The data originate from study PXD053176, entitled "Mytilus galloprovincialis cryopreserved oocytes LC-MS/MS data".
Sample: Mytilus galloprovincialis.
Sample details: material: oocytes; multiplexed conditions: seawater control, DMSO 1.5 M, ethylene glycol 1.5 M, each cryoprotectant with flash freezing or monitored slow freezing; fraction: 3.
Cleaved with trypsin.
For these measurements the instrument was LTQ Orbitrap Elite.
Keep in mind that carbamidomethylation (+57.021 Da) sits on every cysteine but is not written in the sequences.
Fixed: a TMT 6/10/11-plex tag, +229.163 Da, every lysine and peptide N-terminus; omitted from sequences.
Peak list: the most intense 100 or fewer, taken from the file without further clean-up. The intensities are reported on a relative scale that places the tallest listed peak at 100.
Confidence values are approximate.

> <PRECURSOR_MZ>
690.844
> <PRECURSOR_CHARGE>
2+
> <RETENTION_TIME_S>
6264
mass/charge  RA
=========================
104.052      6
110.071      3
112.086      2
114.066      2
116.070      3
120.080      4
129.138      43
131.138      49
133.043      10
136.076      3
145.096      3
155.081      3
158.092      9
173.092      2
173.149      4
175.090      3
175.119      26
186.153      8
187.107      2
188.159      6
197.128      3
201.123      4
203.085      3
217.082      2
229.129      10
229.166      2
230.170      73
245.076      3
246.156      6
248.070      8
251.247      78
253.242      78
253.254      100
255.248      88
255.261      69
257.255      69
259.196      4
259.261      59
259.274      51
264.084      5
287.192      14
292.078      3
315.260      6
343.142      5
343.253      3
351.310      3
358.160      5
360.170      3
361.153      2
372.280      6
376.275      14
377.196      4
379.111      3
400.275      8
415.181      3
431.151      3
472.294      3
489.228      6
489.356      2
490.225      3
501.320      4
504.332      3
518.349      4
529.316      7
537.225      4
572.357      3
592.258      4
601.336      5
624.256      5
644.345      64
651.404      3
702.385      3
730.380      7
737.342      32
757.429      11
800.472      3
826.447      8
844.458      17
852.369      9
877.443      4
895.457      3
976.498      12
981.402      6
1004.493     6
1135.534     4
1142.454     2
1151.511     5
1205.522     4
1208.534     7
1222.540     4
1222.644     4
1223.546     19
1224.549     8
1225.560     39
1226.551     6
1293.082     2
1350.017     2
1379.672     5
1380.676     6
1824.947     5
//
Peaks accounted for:
- 104.052: immonium M
- 112.086: immonium R-NH3
- 129.138: reporter ion
- 131.138: reporter ion
- 133.043: immonium C(cam)
- 158.092: y1-NH3
- 175.119: y1
- 229.129: y2-NH3
- 230.170: cleaved tag
- 246.156: y2
- 259.196: a1
- 287.192: b1
- 343.142: int(ISC-H2O)
- 358.160: int(IED)
- 360.170: y3-NH3
- 361.153: int(ISC)
- 372.280: a2
- 377.196: y3
- 379.111: int(SCM)
- 400.275: b2
- 501.320: a3
- 529.316: b3
- 537.225: y4
- 624.256: y5
- 644.345: b4
- 737.342: y6
- 757.429: b5
- 826.447: b6-H2O
- 844.458: b6
- 852.369: y7
- 976.498: a7
- 981.402: y8
- 1004.493: b7
- 1135.534: b8
- 1380.676: parent
Leading candidate: GIEDISCMAR - 99%
Modified residues: only the fixed ones | Elemental formula: C53[13C]4H98N15[15N]O19S2 | Calculated monoisotopic mass: 1379.6740 Da | Explained intensity: 36% | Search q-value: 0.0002 | From protein: Peptidase S9 prolyl oligopeptidase catalytic domain-containing protein (MGAL_10B084950, A0A8B6EIL0) | Location: 230-239